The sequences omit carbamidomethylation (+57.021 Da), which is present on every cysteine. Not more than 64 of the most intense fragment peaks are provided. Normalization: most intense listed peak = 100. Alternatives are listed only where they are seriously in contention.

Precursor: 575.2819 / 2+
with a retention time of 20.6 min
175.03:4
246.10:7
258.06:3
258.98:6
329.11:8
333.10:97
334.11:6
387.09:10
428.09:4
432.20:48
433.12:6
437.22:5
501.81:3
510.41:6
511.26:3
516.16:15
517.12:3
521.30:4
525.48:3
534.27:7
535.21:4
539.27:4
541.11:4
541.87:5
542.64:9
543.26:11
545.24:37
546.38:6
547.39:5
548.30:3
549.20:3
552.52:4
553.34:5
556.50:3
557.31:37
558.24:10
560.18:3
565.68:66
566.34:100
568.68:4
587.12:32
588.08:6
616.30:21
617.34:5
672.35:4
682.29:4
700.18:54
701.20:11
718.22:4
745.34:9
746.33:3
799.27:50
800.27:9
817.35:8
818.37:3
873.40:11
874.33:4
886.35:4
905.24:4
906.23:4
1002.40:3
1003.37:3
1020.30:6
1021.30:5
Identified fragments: 566.34 (p-H2O(2+)), 333.10 (y3), 700.18 (b6-H2O), 799.27 (b7-H2O), 432.20 (y4), 545.24 (y5), 587.12 (b5-H2O), 616.30 (y6), 516.16 (b4-H2O), 873.40 (y8), 387.09 (b3-H2O), 745.34 (y7), 817.35 (b7), 246.10 (y2), 258.98 (b2-H2O), 433.12 (y4 isotope), 546.38 (y5 isotope), 617.34 (y6 isotope), 437.22 (y8(2+)), 175.03 (y1), 886.35 (b8-H2O), 718.22 (b6), 874.33 (y8 isotope), 746.33 (y7 isotope), 1002.40 (y9-H2O), 818.37 (b7 isotope)
Match: EM[Oxidation]QEALVSAR
ID confidence: 99%
Modifications: oxidation on M2
Chemical formula: C46H80N14O18S
Monoisotopic mass: 1148.5496 Da
Precursor mass error: -0.3 ppm
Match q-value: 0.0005
Precursor neutral mass: 1148.549 Da
Order taken from the database: E1-M2

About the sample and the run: Sample details: run type: standard; material: synthetic tryptic peptide pool. Data were collected with CID fragmentation on Orbitrap Fusion ETD. Fragment masses are of low resolution, good to about 0.5 m/z. Sample: chemically synthesised peptides.